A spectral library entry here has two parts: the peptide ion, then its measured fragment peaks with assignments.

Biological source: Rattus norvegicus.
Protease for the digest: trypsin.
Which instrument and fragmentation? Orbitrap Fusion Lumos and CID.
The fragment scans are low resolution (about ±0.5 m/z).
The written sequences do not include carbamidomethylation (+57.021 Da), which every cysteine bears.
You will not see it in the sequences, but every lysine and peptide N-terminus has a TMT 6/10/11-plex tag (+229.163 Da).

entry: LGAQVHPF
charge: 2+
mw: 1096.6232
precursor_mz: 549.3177
mz_values: [230.2,263.2,326.1,343.2,376.3,382.3,400.2,404.3,418.2,440.4,449.7,458.5,466.8,475.8,478.2,483.5,493.7,494.4,499.4,502.8,504.8,506.3,511.1,516.4,517.4,521.0,522.7,523.4,524.7,526.4,528.1,531.2,533.4,534.5,535.5,536.3,537.2,538.2,539.6,540.3,543.3,577.6,599.3,600.4,607.0,635.5,643.3,646.8,662.3,670.5,677.6,698.5,711.5,713.4,736.6,739.6,740.5,744.8,745.5,755.4,781.4,807.5,835.5,916.5]
intensity_values: [3,43,3,3,7,6,6,18,49,3,5,3,6,7,3,4,4,3,3,3,3,4,3,4,3,16,13,3,3,6,13,7,7,3,4,5,14,8,4,30,11,3,10,3,3,5,3,4,3,3,4,43,4,3,3,3,3,3,4,3,3,4,100,3]
annotation: [null,"y2",null,null,null,null,null,null,"b6++",null,null,null,null,null,null,null,null,null,"y4",null,null,null,null,null,null,null,null,null,null,null,null,null,null,null,null,null,null,null,null,"prec-H2O++",null,null,"b4","b4 isotope",null,null,null,null,null,"a5",null,"y6 or b5",null,null,null,null,null,null,null,"y7",null,"a6","b6",null]
Posterior probability: 0.90

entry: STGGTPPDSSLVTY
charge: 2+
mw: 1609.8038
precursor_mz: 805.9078
mz_values: [283.2,436.1,493.7,545.9,549.8,606.4,615.4,633.4,634.4,637.1,645.4,651.6,655.8,664.8,684.0,692.6,693.3,701.7,706.4,709.9,715.4,716.3,733.4,742.3,748.4,751.6,766.6,768.1,770.1,771.6,773.6,774.4,779.1,784.6,785.4,786.3,787.9,788.5,789.5,793.3,794.3,797.0,830.2,836.5,860.5,893.0,910.1,942.4,960.6,966.6,978.5,979.5,1015.8,1021.7,1022.5,1025.3,1029.5,1030.7,1116.6,1118.0,1118.7,1175.7,1229.6,1328.8]
intensity_values: [18,7,23,9,6,35,26,64,7,6,10,13,13,95,9,11,8,7,19,13,100,7,6,9,9,9,11,8,6,26,6,14,9,17,12,5,20,17,8,12,9,55,9,11,35,7,11,5,16,8,54,6,7,16,7,12,6,7,5,17,9,5,19,51]
annotation: ["y2",null,null,null,null,null,"b5-H2O","b5","b5 isotope",null,null,null,null,null,null,null,null,null,null,null,null,null,null,null,null,null,null,null,null,null,null,null,null,null,null,null,null,null,null,null,null,"prec-H2O++",null,null,null,null,null,"b8","y9-H2O",null,"y9","y9 isotope",null,null,null,null,"b9",null,"b10",null,null,"y12-H2O","b11","b12"]
Posterior probability: 0.99

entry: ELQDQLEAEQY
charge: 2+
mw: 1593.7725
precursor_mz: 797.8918
mz_values: [292.2,293.1,310.2,329.2,376.3,377.3,421.2,422.2,439.1,458.2,478.7,489.3,510.2,543.2,571.2,578.8,600.3,619.0,639.2,643.3,652.0,667.9,698.3,707.4,715.4,723.2,732.3,733.3,748.9,749.8,752.3,753.3,759.6,761.6,764.9,765.7,766.9,768.0,770.7,773.2,774.6,776.3,778.6,779.8,782.3,785.2,785.9,788.9,843.4,862.4,863.4,956.5,957.2,995.4,1085.6,1086.5,1105.4,1106.3,1156.6,1218.4,1219.4,1220.5,1285.7,1286.6]
intensity_values: [9,7,15,14,23,6,5,7,6,7,6,4,14,25,4,46,14,5,13,78,4,4,4,10,7,4,14,7,12,5,11,4,4,5,4,8,5,4,5,4,9,6,5,23,6,5,6,33,21,8,4,47,4,6,100,5,5,7,65,11,31,4,63,4]
annotation: ["y2-H2O",null,"y2",null,null,null,"y3-H2O","y3-NH3","y3",null,null,null,"y4",null,null,null,"b3",null,"y5",null,null,null,"b4-NH3",null,"b4",null,null,null,null,null,"y6","y6 isotope",null,null,null,null,null,null,null,null,null,null,null,null,null,null,null,"prec-H2O++","b5","y7-H2O",null,"b6",null,"y8","b7","b7 isotope","y9-H2O",null,"b8",null,null,null,"b9","b9 isotope"]
Posterior probability: 0.99

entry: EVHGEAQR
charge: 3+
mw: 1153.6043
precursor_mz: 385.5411
mz_values: [110.1,175.1,187.0,220.2,237.2,241.2,255.2,272.0,276.1,277.3,284.2,292.0,298.2,303.2,312.4,323.1,326.7,327.7,328.9,331.3,341.0,349.1,349.8,352.4,353.2,357.3,358.0,359.0,360.4,361.7,364.3,365.8,367.8,368.7,369.6,370.6,373.5,374.2,375.2,376.3,377.1,379.6,381.1,391.1,398.7,403.8,426.7,427.4,430.2,435.2,454.9,458.2,459.2,476.6,482.3,490.6,491.2,499.1,499.9,503.2,504.1,560.2,561.1,595.3]
intensity_values: [5,8,3,3,9,4,13,3,3,3,96,10,63,5,3,3,18,3,3,4,3,19,8,18,15,3,3,47,11,3,45,4,30,7,28,4,3,28,5,12,6,33,6,4,27,8,7,4,4,3,4,59,7,3,3,8,4,5,9,15,3,100,21,7]
annotation: ["H immonium","y1",null,null,null,null,null,null,null,null,null,null,"b3++","y2",null,null,"b4++",null,null,null,null,"y6++",null,null,null,null,null,"b1",null,null,null,null,null,null,null,null,null,"y3","y3 isotope",null,null,"prec-H2O+++",null,"b5++","y7++",null,"b6++",null,"a2",null,null,"b2","b2 isotope",null,null,"b7++",null,null,null,"y4","y4 isotope","y5","y5 isotope","b3"]
Posterior probability: 0.99